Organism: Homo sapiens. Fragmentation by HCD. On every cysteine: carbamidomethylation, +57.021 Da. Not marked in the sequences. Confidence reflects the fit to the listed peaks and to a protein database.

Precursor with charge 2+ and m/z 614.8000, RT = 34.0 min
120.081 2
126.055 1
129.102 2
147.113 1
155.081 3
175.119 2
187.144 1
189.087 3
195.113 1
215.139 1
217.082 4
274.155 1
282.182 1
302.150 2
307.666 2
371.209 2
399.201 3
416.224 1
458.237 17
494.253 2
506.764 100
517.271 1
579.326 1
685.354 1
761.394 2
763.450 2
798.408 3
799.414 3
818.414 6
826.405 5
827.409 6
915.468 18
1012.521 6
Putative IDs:
  SEPPGFPTSGPR, high, 99%
Modifications: none
Calculated monoisotopic mass: 1227.5884 Da
Precursor error: -2.4 ppm
Explained intensity: 84%
Backbone bonds with an ion: 8 of 11
Organism: Homo sapiens
Measured neutral mass: 1227.585 Da
Interpreted peaks: 120.081 is Imm-F | 155.081 is internal PG | 175.119 is y1 | 189.087 is a2 | 195.113 is internal PP | 217.082 is b2 | 302.150 is internal PGF | 307.666 is y6^2 | 399.201 is y4-NH3 | 416.224 is y4 | 458.237 is y9^2 | 506.764 is y10^2 | 517.271 is y5 | 761.394 is y7 | 818.414 is y8 | 915.468 is y9 | 1012.521 is y10